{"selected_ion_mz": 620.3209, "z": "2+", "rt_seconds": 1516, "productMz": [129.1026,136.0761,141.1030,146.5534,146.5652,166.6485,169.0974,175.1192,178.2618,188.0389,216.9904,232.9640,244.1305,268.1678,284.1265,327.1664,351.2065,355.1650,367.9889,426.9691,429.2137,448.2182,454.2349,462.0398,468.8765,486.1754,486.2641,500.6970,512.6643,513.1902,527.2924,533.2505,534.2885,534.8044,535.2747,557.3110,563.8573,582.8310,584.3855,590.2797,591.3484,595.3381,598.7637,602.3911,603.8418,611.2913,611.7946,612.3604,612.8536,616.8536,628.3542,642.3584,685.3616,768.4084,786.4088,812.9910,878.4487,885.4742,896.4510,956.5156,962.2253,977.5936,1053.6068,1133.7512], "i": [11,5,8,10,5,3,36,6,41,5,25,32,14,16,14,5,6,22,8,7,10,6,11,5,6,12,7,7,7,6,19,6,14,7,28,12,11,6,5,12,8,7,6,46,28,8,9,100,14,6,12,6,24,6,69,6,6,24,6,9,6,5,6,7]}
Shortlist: {"ADPAVTGAKQGPQ": "99%"}
Formula: C52H86N16O19
Precursor mass error: +1.4 ppm
Bonds covered: 9 of 12
From protein: Ras-related protein Rab-3A (RAB3A, P20336)
Protein's organism: Homo sapiens
Neutral mass: 1238.627 Da
Order taken from the database: A1-D2, Q10-G11, P12-Q13
Fragment matches:
244.1305  y2
429.2137  y4
557.3110  y5
628.3542  y6
685.3616  y7
786.4088  y8
885.4742  y9
956.5156  y10
527.2924  y11 2+
284.1265  b3
355.1650  b4
454.2349  b5
768.4084  y8-H2O
327.1664  a4
268.1678  int PAV

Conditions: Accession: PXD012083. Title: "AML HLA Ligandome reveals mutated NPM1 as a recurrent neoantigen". Derived from Homo sapiens. The spectra come from peptides that were not subjected to protease digestion. Fragmentation type: HCD.